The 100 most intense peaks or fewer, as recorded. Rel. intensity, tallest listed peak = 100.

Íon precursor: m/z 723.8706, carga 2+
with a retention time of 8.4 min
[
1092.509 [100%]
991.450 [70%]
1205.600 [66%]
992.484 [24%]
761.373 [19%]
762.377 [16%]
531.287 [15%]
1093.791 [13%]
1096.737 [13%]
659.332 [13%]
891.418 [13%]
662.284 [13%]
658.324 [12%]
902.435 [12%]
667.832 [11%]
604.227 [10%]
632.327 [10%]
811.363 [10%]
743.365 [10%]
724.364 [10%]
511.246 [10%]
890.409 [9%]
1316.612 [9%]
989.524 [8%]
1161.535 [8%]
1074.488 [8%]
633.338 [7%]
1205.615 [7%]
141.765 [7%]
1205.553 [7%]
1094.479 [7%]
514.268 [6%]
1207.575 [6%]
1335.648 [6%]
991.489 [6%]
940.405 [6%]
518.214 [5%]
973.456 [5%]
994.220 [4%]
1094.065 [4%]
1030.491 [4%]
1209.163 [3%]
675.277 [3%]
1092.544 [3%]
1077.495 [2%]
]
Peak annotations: y4 = 531.287, y5 = 632.327, y6 = 761.373, y7 = 890.409, y8 = 991.450, y9 = 1092.509, y10 = 1205.600, b9 = 1030.491, y4-17 = 514.268, y6-18 = 743.365, y8-18 = 973.456, y9-18 = 1074.488, y11-17 = 1316.612, y11-18^2+ = 658.324, y6 isotope = 762.377
Candidate: IQLTTEETNELR
Match confidence: 99%
Close rivals: none close
Modifications: none
Elemental formula: C60H103N17O24
Precursor mass error: -6.6 ppm
Explained intensity: 59%
Bonds covered: 8 of 11
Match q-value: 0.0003
Measured neutral mass: 1445.727 Da
Residues whose order the peaks leave open: I1-Q2, E10-R12

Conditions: The biological source of the sample is Mus musculus. The study maps the interaction partners of the meiotic protein TESMIN in mouse testicular germ cells. Transgenic mice expressing TESMIN fused to BioID2 or TurboID, on Tesmin knockout or heterozygous backgrounds, were compared with wild type. Anti-FLAG immunoprecipitation and streptavidin pull-down of biotinylated proteins were followed by mass spectrometry; biotin was supplied in culture medium or by injection. The proteins were cleaved with trypsin. The mass spectrometer was timsTOF Pro.